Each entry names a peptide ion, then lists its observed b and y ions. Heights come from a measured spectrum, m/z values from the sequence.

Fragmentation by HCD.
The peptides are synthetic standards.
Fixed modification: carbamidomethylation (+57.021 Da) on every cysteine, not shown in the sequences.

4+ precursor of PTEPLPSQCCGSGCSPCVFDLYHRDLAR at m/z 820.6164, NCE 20
m/z=1323.059 | RelativeIntensity=1 | ion=y22++
m/z=1314.545 | RelativeIntensity=2 | ion=b12
m/z=1227.513 | RelativeIntensity=1 | ion=b11
m/z=1215.514 | RelativeIntensity=8 | ion=y20++
m/z=1170.492 | RelativeIntensity=2 | ion=b10
m/z=1135.499 | RelativeIntensity=16 | ion=y19++
m/z=1055.483 | RelativeIntensity=31 | ion=y18++
m/z=1026.973 | RelativeIntensity=12 | ion=y17++
m/z=1010.461 | RelativeIntensity=6 | ion=b9
m/z=984.772 | RelativeIntensity=5 | ion=y25+++
m/z=983.457 | RelativeIntensity=27 | ion=y16++
m/z=954.946 | RelativeIntensity=10 | ion=y15++
m/z=952.421 | RelativeIntensity=1 | ion=y24+++
m/z=914.726 | RelativeIntensity=100 | ion=y23+++
m/z=882.375 | RelativeIntensity=5 | ion=y22+++
m/z=874.930 | RelativeIntensity=18 | ion=y14++
m/z=853.365 | RelativeIntensity=6 | ion=y21+++
m/z=850.430 | RelativeIntensity=13 | ion=b8
m/z=831.414 | RelativeIntensity=31 | ion=y13++
m/z=810.678 | RelativeIntensity=17 | ion=y20+++
m/z=782.888 | RelativeIntensity=2 | ion=y12++
m/z=757.335 | RelativeIntensity=9 | ion=y19+++
m/z=722.372 | RelativeIntensity=5 | ion=b7
m/z=703.991 | RelativeIntensity=3 | ion=y18+++
m/z=702.873 | RelativeIntensity=1 | ion=y11++
m/z=684.984 | RelativeIntensity=3 | ion=y17+++
m/z=655.973 | RelativeIntensity=4 | ion=y16+++
m/z=653.339 | RelativeIntensity=2 | ion=y10++
m/z=636.966 | RelativeIntensity=2 | ion=y15+++
m/z=635.340 | RelativeIntensity=5 | ion=b6
m/z=583.623 | RelativeIntensity=4 | ion=y14+++
m/z=554.612 | RelativeIntensity=7 | ion=y13+++
m/z=538.287 | RelativeIntensity=87 | ion=b5
m/z=522.291 | RelativeIntensity=3 | ion=y8++
m/z=425.203 | RelativeIntensity=6 | ion=b4
m/z=359.240 | RelativeIntensity=1 | ion=y3
m/z=328.150 | RelativeIntensity=18 | ion=b3
m/z=199.108 | RelativeIntensity=2 | ion=b2

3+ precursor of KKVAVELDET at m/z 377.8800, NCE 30
m/z=883.525 | RelativeIntensity=9 | ion=b8
m/z=768.498 | RelativeIntensity=5 | ion=b7
m/z=655.414 | RelativeIntensity=22 | ion=b6
m/z=526.371 | RelativeIntensity=14 | ion=b5
m/z=442.266 | RelativeIntensity=9 | ion=b8++
m/z=427.303 | RelativeIntensity=10 | ion=b4
m/z=384.753 | RelativeIntensity=4 | ion=b7++
m/z=356.266 | RelativeIntensity=8 | ion=b3
m/z=328.211 | RelativeIntensity=5 | ion=b6++
m/z=263.689 | RelativeIntensity=2 | ion=b5++
m/z=257.197 | RelativeIntensity=8 | ion=b2
m/z=129.102 | RelativeIntensity=20 | ion=b2++
m/z=120.066 | RelativeIntensity=100 | ion=y1

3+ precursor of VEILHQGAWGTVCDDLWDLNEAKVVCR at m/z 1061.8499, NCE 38
m/z=1502.778 | RelativeIntensity=6 | ion=y12
m/z=1389.694 | RelativeIntensity=8 | ion=y11
m/z=1375.666 | RelativeIntensity=4 | ion=b24++
m/z=1203.615 | RelativeIntensity=20 | ion=y10
m/z=1088.588 | RelativeIntensity=16 | ion=y9
m/z=1034.542 | RelativeIntensity=6 | ion=b9
m/z=975.504 | RelativeIntensity=23 | ion=y8
m/z=861.461 | RelativeIntensity=9 | ion=y7
m/z=848.462 | RelativeIntensity=11 | ion=b8
m/z=777.425 | RelativeIntensity=12 | ion=b7
m/z=732.419 | RelativeIntensity=16 | ion=y6
m/z=720.404 | RelativeIntensity=11 | ion=b6
m/z=661.381 | RelativeIntensity=12 | ion=y5
m/z=592.345 | RelativeIntensity=10 | ion=b5
m/z=533.286 | RelativeIntensity=18 | ion=y4
m/z=434.218 | RelativeIntensity=21 | ion=y3
m/z=342.202 | RelativeIntensity=23 | ion=b3
m/z=335.150 | RelativeIntensity=11 | ion=y2
m/z=229.118 | RelativeIntensity=50 | ion=b2
m/z=175.119 | RelativeIntensity=100 | ion=y1

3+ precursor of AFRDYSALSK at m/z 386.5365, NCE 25
m/z=924.457 | RelativeIntensity=1 | ion=b8
m/z=811.373 | RelativeIntensity=13 | ion=b7
m/z=783.388 | RelativeIntensity=4 | ion=y7
m/z=740.336 | RelativeIntensity=23 | ion=b6
m/z=668.361 | RelativeIntensity=3 | ion=y6
m/z=653.304 | RelativeIntensity=23 | ion=b5
m/z=543.783 | RelativeIntensity=100 | ion=y9++
m/z=506.248 | RelativeIntensity=1 | ion=b9++
m/z=505.298 | RelativeIntensity=44 | ion=y5
m/z=490.241 | RelativeIntensity=29 | ion=b4
m/z=470.248 | RelativeIntensity=46 | ion=y8++
m/z=462.732 | RelativeIntensity=1 | ion=b8++
m/z=418.266 | RelativeIntensity=61 | ion=y4
m/z=406.190 | RelativeIntensity=2 | ion=b7++
m/z=392.198 | RelativeIntensity=4 | ion=y7++
m/z=375.214 | RelativeIntensity=3 | ion=b3
m/z=370.672 | RelativeIntensity=7 | ion=b6++
m/z=347.229 | RelativeIntensity=56 | ion=y3
m/z=334.684 | RelativeIntensity=1 | ion=y6++
m/z=327.156 | RelativeIntensity=3 | ion=b5++
m/z=253.153 | RelativeIntensity=5 | ion=y5++
m/z=245.624 | RelativeIntensity=9 | ion=b4++
m/z=234.145 | RelativeIntensity=76 | ion=y2
m/z=219.113 | RelativeIntensity=3 | ion=b2
m/z=209.637 | RelativeIntensity=5 | ion=y4++
m/z=188.111 | RelativeIntensity=1 | ion=b3++
m/z=174.118 | RelativeIntensity=3 | ion=y3++
m/z=147.113 | RelativeIntensity=23 | ion=y1

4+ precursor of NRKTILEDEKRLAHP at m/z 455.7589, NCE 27
m/z=970.532 | RelativeIntensity=2 | ion=b8
m/z=784.449 | RelativeIntensity=2 | ion=b13++
m/z=660.867 | RelativeIntensity=5 | ion=y11++
m/z=613.378 | RelativeIntensity=4 | ion=b5
m/z=604.325 | RelativeIntensity=26 | ion=y10++
m/z=569.328 | RelativeIntensity=77 | ion=y14+++
m/z=568.988 | RelativeIntensity=100 | ion=b14+++
m/z=550.291 | RelativeIntensity=7 | ion=b9++
m/z=547.783 | RelativeIntensity=18 | ion=y9++
m/z=500.294 | RelativeIntensity=3 | ion=b4
m/z=485.769 | RelativeIntensity=5 | ion=b8++
m/z=483.262 | RelativeIntensity=6 | ion=y8++
m/z=474.596 | RelativeIntensity=2 | ion=y12+++
m/z=440.914 | RelativeIntensity=2 | ion=y11+++
m/z=425.748 | RelativeIntensity=4 | ion=y7++
m/z=403.219 | RelativeIntensity=5 | ion=y10+++
m/z=399.246 | RelativeIntensity=8 | ion=b3
m/z=361.227 | RelativeIntensity=11 | ion=y6++
m/z=307.193 | RelativeIntensity=5 | ion=b5++
m/z=250.651 | RelativeIntensity=2 | ion=b4++
m/z=116.071 | RelativeIntensity=42 | ion=y1

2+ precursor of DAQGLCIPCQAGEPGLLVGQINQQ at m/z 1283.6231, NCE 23
m/z=1667.752 | RelativeIntensity=1 | ion=b16
m/z=1423.754 | RelativeIntensity=4 | ion=y14
m/z=1400.593 | RelativeIntensity=29 | ion=b13
m/z=1352.717 | RelativeIntensity=10 | ion=y13
m/z=1295.695 | RelativeIntensity=2 | ion=y12
m/z=1271.551 | RelativeIntensity=3 | ion=b12
m/z=1214.529 | RelativeIntensity=18 | ion=b11
m/z=1166.653 | RelativeIntensity=100 | ion=y11
m/z=1143.492 | RelativeIntensity=10 | ion=b10
m/z=1015.434 | RelativeIntensity=4 | ion=b9
m/z=1012.579 | RelativeIntensity=2 | ion=y9
m/z=899.495 | RelativeIntensity=20 | ion=y8
m/z=855.403 | RelativeIntensity=2 | ion=b8
m/z=786.410 | RelativeIntensity=25 | ion=y7
m/z=758.350 | RelativeIntensity=77 | ion=b7
m/z=687.342 | RelativeIntensity=43 | ion=y6
m/z=645.266 | RelativeIntensity=25 | ion=b6
m/z=630.321 | RelativeIntensity=6 | ion=y5
m/z=502.262 | RelativeIntensity=13 | ion=y4
m/z=485.235 | RelativeIntensity=17 | ion=b5
m/z=389.178 | RelativeIntensity=37 | ion=y3
m/z=372.151 | RelativeIntensity=13 | ion=b4
m/z=315.130 | RelativeIntensity=2 | ion=b3
m/z=275.135 | RelativeIntensity=14 | ion=y2
m/z=147.076 | RelativeIntensity=1 | ion=y1